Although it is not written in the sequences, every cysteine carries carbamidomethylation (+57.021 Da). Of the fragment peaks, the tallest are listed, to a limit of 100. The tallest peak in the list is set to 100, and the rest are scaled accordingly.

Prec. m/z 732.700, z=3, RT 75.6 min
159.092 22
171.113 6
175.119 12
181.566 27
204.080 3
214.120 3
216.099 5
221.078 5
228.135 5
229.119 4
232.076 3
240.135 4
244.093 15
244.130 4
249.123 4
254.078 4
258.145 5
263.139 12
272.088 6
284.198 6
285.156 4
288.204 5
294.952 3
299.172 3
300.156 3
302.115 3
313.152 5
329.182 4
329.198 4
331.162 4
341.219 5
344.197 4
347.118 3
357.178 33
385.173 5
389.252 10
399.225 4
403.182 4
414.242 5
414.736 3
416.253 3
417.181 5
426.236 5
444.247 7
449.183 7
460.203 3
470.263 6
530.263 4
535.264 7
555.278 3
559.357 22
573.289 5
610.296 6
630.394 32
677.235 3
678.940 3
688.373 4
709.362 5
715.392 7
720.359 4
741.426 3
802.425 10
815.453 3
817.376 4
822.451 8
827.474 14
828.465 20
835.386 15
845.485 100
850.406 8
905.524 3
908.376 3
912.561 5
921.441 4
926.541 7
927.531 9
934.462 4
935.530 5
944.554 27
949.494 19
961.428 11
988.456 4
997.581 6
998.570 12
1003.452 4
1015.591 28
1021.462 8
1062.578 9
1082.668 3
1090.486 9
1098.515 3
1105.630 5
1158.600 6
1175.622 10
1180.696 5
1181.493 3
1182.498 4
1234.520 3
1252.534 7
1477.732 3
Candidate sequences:
1. IGSSVEFDWCAVNTAK[Acetyl]TLR - 0.99
PTMs: acetylation on K16
Formula: C96H150N26O31S
Monoisotopic mass: 2195.0681 Da
Matched intensity: 58%
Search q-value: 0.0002
Source protein: Carbamoyl phosphate synthase arginine-specific large chain (CPA2, P03965)
Location: 591-609
Species: Saccharomyces cerevisiae
Measured neutral mass: 2195.078 Da
Fragment assignments: imm(W) = 159.09, b2 = 171.11, y1 = 175.12, internal CA-CO = 204.08, internal VN = 214.12, internal NT = 216.10, internal VE = 229.12, internal CA = 232.08, b3-H2O = 240.14, b3 = 258.15, internal AVN = 285.16, y2 = 288.20, internal DW = 302.12, internal GSSV = 331.16, internal WC = 347.12, y3 = 389.25, internal SSVE = 403.18, y7-H2O++ = 414.24, y7-NH3++ = 414.74, a5 = 416.25, b5-H2O = 426.24, b5 = 444.25, internal FDW = 449.18, b6-H2O = 555.28, y4 = 559.36, b6 = 573.29, y5 = 630.39, b7 = 720.36, b8-H2O = 817.38, y7-H2O = 827.47, y7-NH3 = 828.47, b8 = 835.39, y7 = 845.49, y8-H2O = 926.54, y8-NH3 = 927.53, y8 = 944.55, y9-H2O = 997.58, y9-NH3 = 998.57, b9-H2O = 1003.45, y9 = 1015.59, b9 = 1021.46, y10-NH3 = 1158.60, y10 = 1175.62, b10 = 1181.49, b11-H2O = 1234.52, b11 = 1252.53

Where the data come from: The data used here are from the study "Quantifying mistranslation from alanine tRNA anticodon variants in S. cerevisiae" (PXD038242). In terms of species, the sample is from Saccharomyces cerevisiae. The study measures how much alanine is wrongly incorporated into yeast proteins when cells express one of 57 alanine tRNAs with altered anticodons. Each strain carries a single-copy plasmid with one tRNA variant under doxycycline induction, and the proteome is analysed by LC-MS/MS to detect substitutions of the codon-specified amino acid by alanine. Recorded for this sample: material: cells; medium: medium lacking leucine and uracil. The proteins were cleaved with trypsin. The peptide ions were fragmented by HCD; the mass spectrometer was Orbitrap Eclipse.